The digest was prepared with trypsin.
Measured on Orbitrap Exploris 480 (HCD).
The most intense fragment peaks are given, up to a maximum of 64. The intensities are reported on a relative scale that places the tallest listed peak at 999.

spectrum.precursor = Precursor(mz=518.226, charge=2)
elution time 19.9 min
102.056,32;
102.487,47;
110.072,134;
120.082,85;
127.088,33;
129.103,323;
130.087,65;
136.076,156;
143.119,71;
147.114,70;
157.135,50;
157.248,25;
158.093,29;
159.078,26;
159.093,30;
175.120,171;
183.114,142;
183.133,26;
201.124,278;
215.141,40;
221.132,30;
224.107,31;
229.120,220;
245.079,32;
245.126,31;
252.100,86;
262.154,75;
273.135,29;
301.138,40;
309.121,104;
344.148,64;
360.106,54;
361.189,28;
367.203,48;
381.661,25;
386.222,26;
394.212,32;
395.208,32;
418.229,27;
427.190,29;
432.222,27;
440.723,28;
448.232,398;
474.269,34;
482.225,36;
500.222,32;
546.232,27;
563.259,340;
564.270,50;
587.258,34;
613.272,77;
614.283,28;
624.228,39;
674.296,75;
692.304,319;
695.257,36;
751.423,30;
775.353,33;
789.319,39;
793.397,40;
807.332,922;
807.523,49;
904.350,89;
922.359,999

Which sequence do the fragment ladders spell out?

The precursor m/z of 518.226 at charge 2+ translates to a neutral mass of 1034.437 Da.

y ladder, starting at 19.018 for water plus a proton, read from the C-terminus:
y1 175.120: +156.102 = R
y2 262.154: +87.034 = S
y3 448.232: +186.078 = W
y4 563.259: +115.027 = D
y5 692.304: +129.045 = E
y6 807.332: +115.028 = D
y7 922.359: +115.027 = D
Between the last y ion and the whole peptide (MH+): 113.09 = L/I

b series, read from the N-terminus, beginning at a proton (1.007):
b2 229.120: +228.113 = maybe D + L/I, or E + V, or M + P; order not shown
b3 344.148: +115.028 = D

Peptide matched to the spectrum: LDDEDWSR, computed mass 1034.431 Da. Caveat: nothing in these steps tells L from I.

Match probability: 99%
Assigned peaks:
102.056 → imm(E)
158.093 → y1-NH3
159.093 → imm(W)
175.120 → y1
201.124 → a2
229.120 → b2
245.079 → int(DE)
245.126 → y2-NH3
262.154 → y2
344.148 → b3
360.106 → int(DDE)
448.232 → y3
546.232 → y4-NH3
563.259 → y4
674.296 → y5-H2O
692.304 → y5
789.319 → y6-H2O
807.332 → y6
904.350 → y7-H2O
922.359 → y7